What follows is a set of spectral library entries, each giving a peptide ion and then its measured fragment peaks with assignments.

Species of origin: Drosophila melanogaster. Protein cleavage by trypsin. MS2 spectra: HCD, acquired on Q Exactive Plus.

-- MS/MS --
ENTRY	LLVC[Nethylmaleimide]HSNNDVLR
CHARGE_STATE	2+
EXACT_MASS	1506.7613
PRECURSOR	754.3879
peak_mz  Abund  annotation
1281.602  298  y10
1255.730  246
1220.576  72  b10
1185.688  107
1184.683  81
1182.531  752  y9
1178.564  87
1121.504  121  b9
1107.527  82
1021.512  126
1012.608  79
1007.536  74
954.474  663  y8
949.506  114
941.565  72
920.456  74
906.487  90
817.417  819  y7
745.878  283  prec-NH3++
745.383  278  prec-H2O++
744.929  96
744.434  84
744.374  76
730.384  150  y6
721.387  196
697.846  421  y11++
691.358  90  b5
663.363  141  a5
641.304  876  y10++
640.822  117
632.795  79  y10-NH3++
608.809  75
591.770  999  y9++
582.766  118  y9-H2O++
574.250  78
557.367  279
513.293  78
477.742  388  y8++
465.192  79  internal VC[Nethylmaleimide]H
387.272  271  y3
366.123  142  internal C[Nethylmaleimide]H
326.243  205  b3
322.187  98
304.177  132
288.203  118  y2
251.150  593
248.161  126
240.134  76
227.176  890  b2
224.261  97
223.156  291
215.139  217
211.144  107
201.124  82
199.181  518  a2
187.145  182
183.149  82
175.119  480  y1
147.113  116
138.055  79
136.076  146
130.086  88
129.103  257
110.072  463  imm H
ID confidence: very high, 99%